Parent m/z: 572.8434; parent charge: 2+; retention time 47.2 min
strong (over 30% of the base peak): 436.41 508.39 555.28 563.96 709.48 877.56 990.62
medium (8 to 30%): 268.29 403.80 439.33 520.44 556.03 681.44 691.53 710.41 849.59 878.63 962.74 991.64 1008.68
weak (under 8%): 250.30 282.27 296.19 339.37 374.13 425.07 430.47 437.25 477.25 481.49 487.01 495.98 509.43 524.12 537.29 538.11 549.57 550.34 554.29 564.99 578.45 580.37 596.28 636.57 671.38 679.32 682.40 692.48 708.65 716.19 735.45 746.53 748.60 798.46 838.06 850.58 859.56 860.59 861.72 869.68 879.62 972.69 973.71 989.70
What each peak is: y3 +ALK(+8.01) (339.37), y4 +P (436.41), y6 +SL (636.57), y9 +GGV (849.59), y10++ +R(+10.01) (508.39), b2 +ER(+10.01) (296.19), b7 (709.48), b8++ +P (403.80), b9 +A (877.56), b9++ (439.33), b10 +L (990.62), y2-H2O (250.30), b6-H2O (578.45), b7-H2O (691.53), b9-H2O (859.56), b10-H2O (972.69), a7 (681.44), a10 (962.74), y2 or a2 (268.29), prec-H2O++ (563.96), y4 isotope (437.25), b7 isotope (710.41), y9 isotope (850.58), b9 isotope (878.63), b10 isotope (991.64)
Suggested sequence: ER(+10.01)GGVSLPALK(+8.01) - near certain
Molecular formula: C37[13C]12H87N9[15N]6O15
Calculated mass: 1143.6731 Da
Intensity explained: 74%
Backbone bonds with an ion: 7 of 10
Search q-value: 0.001

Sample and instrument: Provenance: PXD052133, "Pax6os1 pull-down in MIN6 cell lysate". The biological source of the sample is Mus musculus. Experimental condition: strain: MIN6; material: cell lysate; treatment: RNA pull-down; bait: Pax6os1 (heavy) mixed with Slc16a1 3' UTR control (light). The protease here was trypsin. Tandem mass spectra were obtained on Orbitrap Fusion by means of CID fragmentation. MS2 resolution: low (0.5 m/z tolerance).